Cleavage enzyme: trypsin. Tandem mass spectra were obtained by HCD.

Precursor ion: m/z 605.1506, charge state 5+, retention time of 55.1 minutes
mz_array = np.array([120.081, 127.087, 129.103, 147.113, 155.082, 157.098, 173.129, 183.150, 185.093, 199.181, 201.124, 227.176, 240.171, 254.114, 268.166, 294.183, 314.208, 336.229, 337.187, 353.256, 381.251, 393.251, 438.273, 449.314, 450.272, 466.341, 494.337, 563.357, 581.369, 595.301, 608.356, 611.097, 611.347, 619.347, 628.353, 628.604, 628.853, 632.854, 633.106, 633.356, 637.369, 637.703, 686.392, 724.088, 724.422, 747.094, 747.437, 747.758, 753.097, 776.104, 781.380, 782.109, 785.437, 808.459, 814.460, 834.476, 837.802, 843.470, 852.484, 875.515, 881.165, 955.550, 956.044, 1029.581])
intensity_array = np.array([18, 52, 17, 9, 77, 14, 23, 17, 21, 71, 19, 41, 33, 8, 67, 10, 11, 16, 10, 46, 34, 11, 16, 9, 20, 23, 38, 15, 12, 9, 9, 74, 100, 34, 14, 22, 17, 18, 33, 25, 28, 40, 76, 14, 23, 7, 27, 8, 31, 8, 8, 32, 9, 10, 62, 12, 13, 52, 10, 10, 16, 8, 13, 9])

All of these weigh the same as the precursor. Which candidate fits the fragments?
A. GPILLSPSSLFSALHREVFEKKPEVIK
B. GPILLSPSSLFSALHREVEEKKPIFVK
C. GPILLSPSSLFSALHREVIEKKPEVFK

Option C. For the b and y ions, the match counts are 17 for A, 18 for B and 22 for C.

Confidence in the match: high
Fragment matches: 155.08 (b2), 686.39 (y17^3+), 199.18 (int IL-CO), 268.17 (b3), 814.46 (y21^3+), 127.09 (a2), 843.47 (y22^3+), 353.26 (a4), 227.18 (int IL), 637.70 (y16^3+ isotope), 494.34 (b5), 619.35 (y5), 381.25 (b4), 240.17 (a3), 782.11 (y20^3+), 753.10 (y19^3+), 637.37 (y16^3+), 747.44 (y6), 466.34 (a5), 173.13 (int LS-CO), 724.42 (y18^3+ isotope), 185.09 (int SP), 201.12 (int LS), 120.08 (Imm-F), 129.10 (y1-H2O), 881.17 (y23^3+), 438.27 (y7^2+), 563.36 (b6-H2O), 724.09 (y18^3+), 157.10 (int SP-CO), 956.04 (y16^2+ isotope), 834.48 (b9-H2O), 581.37 (b6), 314.21 (int LLS), 393.25 (y3), 852.48 (b9), 294.18 (y2), 147.11 (y1), 608.36 (y15^3+), 955.55 (y16^2+)